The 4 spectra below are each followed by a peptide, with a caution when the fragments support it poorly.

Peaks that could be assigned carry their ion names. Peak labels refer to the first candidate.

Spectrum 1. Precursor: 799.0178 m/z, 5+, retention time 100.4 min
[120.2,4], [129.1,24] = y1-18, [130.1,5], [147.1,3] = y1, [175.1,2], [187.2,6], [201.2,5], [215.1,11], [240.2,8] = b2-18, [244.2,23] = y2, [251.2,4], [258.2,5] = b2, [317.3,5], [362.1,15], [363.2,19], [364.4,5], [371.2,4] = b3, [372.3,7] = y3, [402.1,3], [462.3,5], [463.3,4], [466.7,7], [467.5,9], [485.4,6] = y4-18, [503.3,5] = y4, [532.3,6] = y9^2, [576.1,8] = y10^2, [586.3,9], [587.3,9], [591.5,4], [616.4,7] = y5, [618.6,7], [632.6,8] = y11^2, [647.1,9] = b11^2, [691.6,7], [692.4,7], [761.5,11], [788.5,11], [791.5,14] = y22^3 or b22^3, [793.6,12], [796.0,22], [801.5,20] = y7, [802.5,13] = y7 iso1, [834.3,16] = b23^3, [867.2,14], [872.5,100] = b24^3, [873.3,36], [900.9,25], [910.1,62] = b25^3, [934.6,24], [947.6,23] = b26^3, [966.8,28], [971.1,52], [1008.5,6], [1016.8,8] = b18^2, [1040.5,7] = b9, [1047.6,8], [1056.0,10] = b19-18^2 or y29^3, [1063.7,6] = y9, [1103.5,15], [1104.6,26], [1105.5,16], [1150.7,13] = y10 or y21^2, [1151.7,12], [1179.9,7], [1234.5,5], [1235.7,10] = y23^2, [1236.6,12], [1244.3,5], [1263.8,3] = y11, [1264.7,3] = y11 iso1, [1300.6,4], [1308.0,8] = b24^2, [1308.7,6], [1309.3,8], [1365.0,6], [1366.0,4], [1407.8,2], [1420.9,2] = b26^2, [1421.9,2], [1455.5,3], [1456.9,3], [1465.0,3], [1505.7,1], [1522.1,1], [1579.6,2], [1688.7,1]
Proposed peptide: KEIIQDVTLHDLDVANARPQGGQDILSMMGQLMKPK at M+1
Reliability: 80%

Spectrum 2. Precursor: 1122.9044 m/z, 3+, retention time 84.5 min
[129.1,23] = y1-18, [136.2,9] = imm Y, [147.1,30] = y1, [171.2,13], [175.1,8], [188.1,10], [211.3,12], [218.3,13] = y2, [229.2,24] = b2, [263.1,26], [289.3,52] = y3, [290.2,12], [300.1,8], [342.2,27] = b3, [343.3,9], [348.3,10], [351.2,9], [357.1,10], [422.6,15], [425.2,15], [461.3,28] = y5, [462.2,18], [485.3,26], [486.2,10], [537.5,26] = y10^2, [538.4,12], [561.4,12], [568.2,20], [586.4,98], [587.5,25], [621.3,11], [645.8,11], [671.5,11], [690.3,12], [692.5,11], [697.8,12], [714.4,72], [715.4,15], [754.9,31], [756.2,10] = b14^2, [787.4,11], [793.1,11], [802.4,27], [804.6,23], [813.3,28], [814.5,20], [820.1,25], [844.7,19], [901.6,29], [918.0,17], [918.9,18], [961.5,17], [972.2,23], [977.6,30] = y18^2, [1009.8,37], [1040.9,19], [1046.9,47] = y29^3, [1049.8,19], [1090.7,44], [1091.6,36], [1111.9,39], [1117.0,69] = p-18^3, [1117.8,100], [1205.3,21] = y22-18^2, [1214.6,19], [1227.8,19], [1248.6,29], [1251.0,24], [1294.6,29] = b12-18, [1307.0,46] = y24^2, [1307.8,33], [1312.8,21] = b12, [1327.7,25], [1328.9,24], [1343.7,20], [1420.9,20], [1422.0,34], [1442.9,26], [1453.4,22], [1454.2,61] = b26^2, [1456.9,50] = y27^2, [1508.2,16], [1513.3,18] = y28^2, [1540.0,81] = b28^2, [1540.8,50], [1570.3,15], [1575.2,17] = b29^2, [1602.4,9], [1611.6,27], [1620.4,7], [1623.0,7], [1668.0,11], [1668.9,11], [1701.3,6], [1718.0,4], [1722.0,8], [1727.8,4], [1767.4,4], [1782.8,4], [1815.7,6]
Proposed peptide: VEIIANDQGN(+0.98)RTTPSYVAFTDTERLIGDAAK
Reliability: 40%
Alternative assignments: VEIIANDQ(+0.98)GNRTTPSYVAFTDTERLIGDAAK, 35%; VEIIAN(+0.98)DQGNRTTPSYVAFTDTERLIGDAAK, 10%

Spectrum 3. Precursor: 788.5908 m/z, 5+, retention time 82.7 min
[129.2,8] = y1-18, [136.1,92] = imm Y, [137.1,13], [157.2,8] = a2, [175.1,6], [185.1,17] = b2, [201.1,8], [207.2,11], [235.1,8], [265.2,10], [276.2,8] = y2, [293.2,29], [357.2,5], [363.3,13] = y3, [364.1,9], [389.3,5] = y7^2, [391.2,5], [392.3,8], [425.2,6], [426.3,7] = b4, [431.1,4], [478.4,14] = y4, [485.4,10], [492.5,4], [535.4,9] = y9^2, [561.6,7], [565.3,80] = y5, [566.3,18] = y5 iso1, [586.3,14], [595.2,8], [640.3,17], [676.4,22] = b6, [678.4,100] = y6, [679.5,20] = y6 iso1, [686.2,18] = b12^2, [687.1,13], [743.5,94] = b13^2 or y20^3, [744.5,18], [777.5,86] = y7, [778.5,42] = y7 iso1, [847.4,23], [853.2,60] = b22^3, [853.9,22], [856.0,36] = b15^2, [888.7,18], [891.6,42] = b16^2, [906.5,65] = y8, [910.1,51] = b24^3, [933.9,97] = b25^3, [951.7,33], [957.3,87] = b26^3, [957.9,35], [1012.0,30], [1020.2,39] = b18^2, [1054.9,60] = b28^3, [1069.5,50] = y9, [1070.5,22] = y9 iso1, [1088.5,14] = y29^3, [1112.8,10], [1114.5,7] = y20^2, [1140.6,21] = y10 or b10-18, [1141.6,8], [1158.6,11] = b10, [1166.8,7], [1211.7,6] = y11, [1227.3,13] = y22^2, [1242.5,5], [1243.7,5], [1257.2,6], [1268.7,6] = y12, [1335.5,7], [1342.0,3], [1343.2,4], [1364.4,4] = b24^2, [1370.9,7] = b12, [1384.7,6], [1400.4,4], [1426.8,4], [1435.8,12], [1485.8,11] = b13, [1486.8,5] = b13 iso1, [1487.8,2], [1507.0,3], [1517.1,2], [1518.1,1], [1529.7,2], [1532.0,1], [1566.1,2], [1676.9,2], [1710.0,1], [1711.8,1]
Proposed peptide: LALQLHPDRNPDDPQAQEKFQDLGAAYEVLSDSEK at M+1
Reliability: 98%
Modified residues: none
Formula: C171H265N47O60
Residues whose order the peaks leave open: L1-A2, L3-Q4, L5-H6, P7-N10, P11-D12, P14-Q15, Q17-E18, K19-D22, E34-K35

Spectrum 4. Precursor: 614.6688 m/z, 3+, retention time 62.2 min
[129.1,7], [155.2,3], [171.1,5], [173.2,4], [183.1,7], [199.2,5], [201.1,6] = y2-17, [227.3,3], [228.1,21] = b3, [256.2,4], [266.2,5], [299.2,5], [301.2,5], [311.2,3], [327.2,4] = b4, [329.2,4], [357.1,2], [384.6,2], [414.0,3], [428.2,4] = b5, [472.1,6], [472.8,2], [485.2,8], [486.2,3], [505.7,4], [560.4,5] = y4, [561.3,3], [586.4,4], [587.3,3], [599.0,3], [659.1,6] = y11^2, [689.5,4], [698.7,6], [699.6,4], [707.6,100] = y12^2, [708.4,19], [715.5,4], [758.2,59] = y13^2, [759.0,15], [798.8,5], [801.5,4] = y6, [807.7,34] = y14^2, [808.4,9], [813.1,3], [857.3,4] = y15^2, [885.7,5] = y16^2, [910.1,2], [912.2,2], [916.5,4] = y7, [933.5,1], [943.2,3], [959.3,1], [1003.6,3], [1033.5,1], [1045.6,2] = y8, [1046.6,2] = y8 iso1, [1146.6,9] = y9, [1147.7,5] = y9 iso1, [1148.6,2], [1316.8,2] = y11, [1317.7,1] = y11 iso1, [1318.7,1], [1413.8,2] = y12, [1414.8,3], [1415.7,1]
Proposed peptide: AGVVTPGITEDQLWRAK at M+1
Reliability: 99%
Modified residues: none
Formula: C82H133N23O25
Residues whose order the peaks leave open: G7-I8, Q12-L13, W14-K17

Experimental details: The material is from Homo sapiens. Proteins were cut into peptides with trypsin. Precursors were fragmented using HCD; instrument: Orbitrap Fusion. The fragment scans are low resolution (about ±0.5 m/z).